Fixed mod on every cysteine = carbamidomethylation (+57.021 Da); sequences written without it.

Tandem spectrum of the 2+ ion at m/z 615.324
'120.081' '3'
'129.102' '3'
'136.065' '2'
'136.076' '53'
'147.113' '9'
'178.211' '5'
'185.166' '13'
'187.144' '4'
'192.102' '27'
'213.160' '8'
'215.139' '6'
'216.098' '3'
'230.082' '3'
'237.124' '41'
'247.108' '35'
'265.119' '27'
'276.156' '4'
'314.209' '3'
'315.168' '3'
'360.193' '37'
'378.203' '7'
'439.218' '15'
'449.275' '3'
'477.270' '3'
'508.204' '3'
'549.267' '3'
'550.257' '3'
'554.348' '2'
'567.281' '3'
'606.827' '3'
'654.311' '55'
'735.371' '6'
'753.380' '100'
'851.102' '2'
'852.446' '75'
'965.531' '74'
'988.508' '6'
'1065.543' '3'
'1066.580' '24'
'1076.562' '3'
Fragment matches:
147.113 → y1
276.156 → y2
439.218 → y3
567.281 → y4
654.311 → y5
753.380 → y6
852.446 → y7
965.531 → y8
1066.580 → y9
265.119 → b2
378.203 → b3
477.270 → b4
129.102 → y1-H2O
549.267 → y4-H2O
550.257 → y4-NH3
735.371 → y6-H2O
247.108 → b2-H2O
360.193 → b3-H2O
237.124 → a2
449.275 → a4
185.166 → int(LV-CO)
187.144 → int(TL-CO)
213.160 → int(LV)
215.139 → int(TL)
216.098 → int(SQ)
314.209 → int(TLV)
315.168 → int(VSQ)
508.204 → int(SQYE)
136.076 → Y immonium
Potential peptides:
- YTLVVSQYEK [near certain, 99%]
Modified residues: none; Elemental formula: C57H88N12O18; Calculated mass: 1228.6340 Da; Matched intensity: 91%; Bonds covered: 9 of 9; Measured neutral mass: 1228.633 Da

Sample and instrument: The study covers Spodoptera frugiperda and Trichoplusia ni. Proteolytic enzyme: trypsin. Peaks come from MaxQuant's processed lists, in which most multiply charged fragments are given as 1+.